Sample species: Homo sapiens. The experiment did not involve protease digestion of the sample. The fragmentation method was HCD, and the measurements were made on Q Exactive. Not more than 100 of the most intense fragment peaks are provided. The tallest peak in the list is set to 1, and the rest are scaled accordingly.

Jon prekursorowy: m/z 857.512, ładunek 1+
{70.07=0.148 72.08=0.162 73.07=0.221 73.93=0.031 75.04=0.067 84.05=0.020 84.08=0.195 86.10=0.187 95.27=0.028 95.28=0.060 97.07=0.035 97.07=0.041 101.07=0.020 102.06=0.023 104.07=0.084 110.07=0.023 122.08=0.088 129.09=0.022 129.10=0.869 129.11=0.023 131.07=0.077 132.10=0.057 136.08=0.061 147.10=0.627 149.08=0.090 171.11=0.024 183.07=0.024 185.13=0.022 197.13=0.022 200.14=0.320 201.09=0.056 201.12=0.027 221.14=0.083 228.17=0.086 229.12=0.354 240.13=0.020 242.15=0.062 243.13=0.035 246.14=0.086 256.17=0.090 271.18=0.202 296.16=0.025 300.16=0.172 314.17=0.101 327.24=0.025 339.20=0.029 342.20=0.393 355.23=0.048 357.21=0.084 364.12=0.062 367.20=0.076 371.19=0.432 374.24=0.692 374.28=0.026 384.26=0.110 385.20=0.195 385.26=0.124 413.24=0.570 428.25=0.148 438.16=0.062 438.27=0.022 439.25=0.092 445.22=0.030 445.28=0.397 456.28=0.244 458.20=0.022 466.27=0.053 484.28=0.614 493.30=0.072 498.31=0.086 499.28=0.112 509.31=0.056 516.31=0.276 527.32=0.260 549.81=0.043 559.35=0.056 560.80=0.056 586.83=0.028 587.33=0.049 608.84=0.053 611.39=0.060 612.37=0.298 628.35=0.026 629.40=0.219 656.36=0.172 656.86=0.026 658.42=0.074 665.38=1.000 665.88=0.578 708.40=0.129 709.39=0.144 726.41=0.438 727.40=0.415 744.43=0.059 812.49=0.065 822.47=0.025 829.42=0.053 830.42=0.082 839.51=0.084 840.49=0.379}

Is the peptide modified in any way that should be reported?
The answer is no.

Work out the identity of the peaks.
132.10: y1; 246.14: y2; 374.24: y3; 445.28: y4; 516.31: y5; 629.40: y6; 229.12: b2; 342.20: b3; 413.24: b4; 484.28: b5; 612.37: b6; 726.41: b7; 428.25: y4-NH3; 466.27: b5-H2O; 708.40: b7-H2O; 709.39: b7-NH3; 201.12: a2; 456.28: a5; 839.51: precursor-H2O; 840.49: precursor-NH3; 256.17: IAA internal; 271.18: AAK internal; 314.17: EIA internal; 384.26: IAAK internal; 72.08: imm(V); 84.05: imm(E-H2O); 84.08: imm(K-NH3); 86.10: imm(L/I); 102.06: imm(E)

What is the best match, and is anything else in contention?
VEIAAKNL
Probability: 99%

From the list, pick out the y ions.
y1, y2, y3, y4, y5 and y6.